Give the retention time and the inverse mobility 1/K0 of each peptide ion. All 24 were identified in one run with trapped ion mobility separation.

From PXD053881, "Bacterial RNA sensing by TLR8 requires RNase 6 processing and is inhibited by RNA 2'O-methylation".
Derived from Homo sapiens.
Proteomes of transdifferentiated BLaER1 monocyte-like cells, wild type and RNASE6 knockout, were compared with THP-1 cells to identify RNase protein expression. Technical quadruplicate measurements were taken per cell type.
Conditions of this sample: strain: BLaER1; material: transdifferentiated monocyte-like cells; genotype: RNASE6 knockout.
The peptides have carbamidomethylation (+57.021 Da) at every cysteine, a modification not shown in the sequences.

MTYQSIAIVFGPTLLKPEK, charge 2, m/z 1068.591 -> 1/K0 1.326, RT 84.3 min
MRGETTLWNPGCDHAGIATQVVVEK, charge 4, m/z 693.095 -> 1/K0 0.907, RT 58.7 min
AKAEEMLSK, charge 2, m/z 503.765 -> 1/K0 0.819, RT 7.9 min
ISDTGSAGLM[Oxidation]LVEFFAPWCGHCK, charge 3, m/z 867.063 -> 1/K0 1.025, RT 92.1 min
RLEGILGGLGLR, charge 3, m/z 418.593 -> 1/K0 0.758, RT 68.9 min
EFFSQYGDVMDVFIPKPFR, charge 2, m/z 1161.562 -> 1/K0 1.331, RT 90.9 min
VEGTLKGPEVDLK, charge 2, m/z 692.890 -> 1/K0 1.022, RT 33.8 min
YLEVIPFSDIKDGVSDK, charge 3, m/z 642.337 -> 1/K0 0.871, RT 74.2 min
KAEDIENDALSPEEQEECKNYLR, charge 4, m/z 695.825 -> 1/K0 0.913, RT 46.0 min
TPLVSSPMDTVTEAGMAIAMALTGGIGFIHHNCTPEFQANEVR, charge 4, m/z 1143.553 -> 1/K0 1.225, RT 95.3 min
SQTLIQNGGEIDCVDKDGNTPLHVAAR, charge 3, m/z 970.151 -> 1/K0 1.032, RT 53.5 min
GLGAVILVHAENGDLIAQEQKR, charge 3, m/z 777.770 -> 1/K0 1.050, RT 65.7 min
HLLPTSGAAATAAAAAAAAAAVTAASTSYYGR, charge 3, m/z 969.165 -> 1/K0 1.260, RT 88.8 min
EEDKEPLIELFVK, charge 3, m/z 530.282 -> 1/K0 0.805, RT 78.6 min
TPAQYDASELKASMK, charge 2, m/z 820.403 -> 1/K0 1.096, RT 33.3 min
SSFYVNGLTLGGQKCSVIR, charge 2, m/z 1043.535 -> 1/K0 1.237, RT 64.3 min
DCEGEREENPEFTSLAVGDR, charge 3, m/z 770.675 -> 1/K0 0.882, RT 49.8 min
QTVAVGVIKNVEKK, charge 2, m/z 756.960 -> 1/K0 1.082, RT 28.1 min
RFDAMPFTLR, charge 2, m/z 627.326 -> 1/K0 0.916, RT 61.8 min
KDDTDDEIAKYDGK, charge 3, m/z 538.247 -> 1/K0 0.862, RT 15.7 min
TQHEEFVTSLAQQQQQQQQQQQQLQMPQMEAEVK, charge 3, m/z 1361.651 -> 1/K0 1.148, RT 68.0 min
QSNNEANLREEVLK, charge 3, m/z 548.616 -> 1/K0 0.843, RT 26.9 min
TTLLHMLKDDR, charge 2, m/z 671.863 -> 1/K0 0.989, RT 35.5 min
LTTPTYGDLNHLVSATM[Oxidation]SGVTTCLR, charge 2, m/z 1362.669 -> 1/K0 1.375, RT 78.9 min